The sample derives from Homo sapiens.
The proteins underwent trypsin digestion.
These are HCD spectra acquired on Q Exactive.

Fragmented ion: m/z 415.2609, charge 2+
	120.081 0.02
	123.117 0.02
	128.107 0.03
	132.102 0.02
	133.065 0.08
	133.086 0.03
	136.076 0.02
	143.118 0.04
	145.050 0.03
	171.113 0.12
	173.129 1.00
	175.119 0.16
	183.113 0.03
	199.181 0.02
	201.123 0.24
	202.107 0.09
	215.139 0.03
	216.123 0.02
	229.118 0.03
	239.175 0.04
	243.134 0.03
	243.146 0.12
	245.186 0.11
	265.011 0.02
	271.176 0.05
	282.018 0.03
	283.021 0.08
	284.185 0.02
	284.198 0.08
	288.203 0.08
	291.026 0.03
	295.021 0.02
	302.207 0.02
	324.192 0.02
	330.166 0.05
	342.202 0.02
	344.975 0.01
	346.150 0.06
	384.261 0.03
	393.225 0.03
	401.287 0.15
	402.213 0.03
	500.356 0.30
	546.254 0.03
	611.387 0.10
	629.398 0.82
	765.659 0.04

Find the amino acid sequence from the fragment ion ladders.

From precursor m/z 415.2609 and charge 2+, the neutral mass comes to 828.507 Da.

From a start of water plus a proton (19.018), the y ions read from the C-terminal end:
y1 175.119: +156.101 = R
y2 288.203: +113.084 = L/I
y3 401.287: +113.084 = L/I
y4 500.356: +99.069 = V
y5 629.398: +129.042 = E
The whole peptide (MH+) lies 200.12 above the last y ion, matching a gap, perhaps L/I + S, or T + V

Series: b; read from: N-terminus; start: a proton (1.007):
b2 201.123: +200.116 = a gap, perhaps L/I + S, or T + V
b3 330.166: +129.043 = E

Together the steps give [200.116]EVLLR, with each open stretch written as its mass. I and L are not distinguished.

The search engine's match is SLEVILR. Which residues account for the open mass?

200.116 = SL (calculated 200.116)
Calculated mass 828.507 Da; observed 828.507 Da.

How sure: 0.99
Interpreted peaks: 173.13 a2; 629.40 y5; 500.36 y4; 201.12 b2; 175.12 y1; 401.29 y3; 611.39 y5-H2O; 288.20 y2; 330.17 b3; 271.18 y2-NH3; 229.12 EV internal; 183.11 b2-H2O; 243.13 LE internal; 384.26 y3-NH3; 215.14 LE-CO internal; 342.20 LEV internal; 324.19 LEV-H2O internal